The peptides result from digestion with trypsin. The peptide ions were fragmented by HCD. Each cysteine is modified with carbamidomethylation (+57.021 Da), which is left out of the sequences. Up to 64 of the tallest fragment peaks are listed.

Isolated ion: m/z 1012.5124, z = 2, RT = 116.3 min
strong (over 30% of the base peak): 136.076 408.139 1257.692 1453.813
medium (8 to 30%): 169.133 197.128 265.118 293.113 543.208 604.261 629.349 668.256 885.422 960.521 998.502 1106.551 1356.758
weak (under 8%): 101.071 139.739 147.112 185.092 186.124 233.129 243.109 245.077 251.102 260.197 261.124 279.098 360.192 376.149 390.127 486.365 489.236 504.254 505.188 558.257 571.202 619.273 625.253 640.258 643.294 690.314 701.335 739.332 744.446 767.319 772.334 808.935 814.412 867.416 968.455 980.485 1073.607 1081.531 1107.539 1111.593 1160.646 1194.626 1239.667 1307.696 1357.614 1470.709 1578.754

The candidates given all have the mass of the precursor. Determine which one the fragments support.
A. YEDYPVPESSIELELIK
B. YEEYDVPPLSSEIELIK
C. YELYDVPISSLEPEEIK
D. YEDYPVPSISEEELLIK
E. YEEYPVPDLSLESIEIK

D
b and y ions that find a matching peak: 14 for A, 4 for B, 3 for C, 17 for D and 3 for E.

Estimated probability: 99%
Peak identities:
ion	m/z
y(11)	1257.692
b(3)	408.139
y(13)	1453.813
Imm-Y	136.076
b(2)	293.113
y(11)²⁺	629.349
a(4)	543.208
a(2)	265.118
internal-PV-CO	169.133
y(8)	960.521
internal-PV	197.128
b(5)	668.256
y(12)	1356.758
b(4)	571.202
b(6)	767.319
a(5)	640.258
internal-DY-CO	251.102
a(6)	739.332
y(10)	1160.646
internal-YP	261.124
internal-YPV	360.192
internal-DYP	376.149
y(1)	147.112
y(9)	1073.607
y(2)	260.197
y(4)	486.365
internal-DY	279.098
internal-PSISEE	643.294
internal-PS	185.092
internal-ED	245.077
b(3)-H2O	390.127
y(6)	744.446
y(14)²⁺	808.935
internal-YP-CO	233.129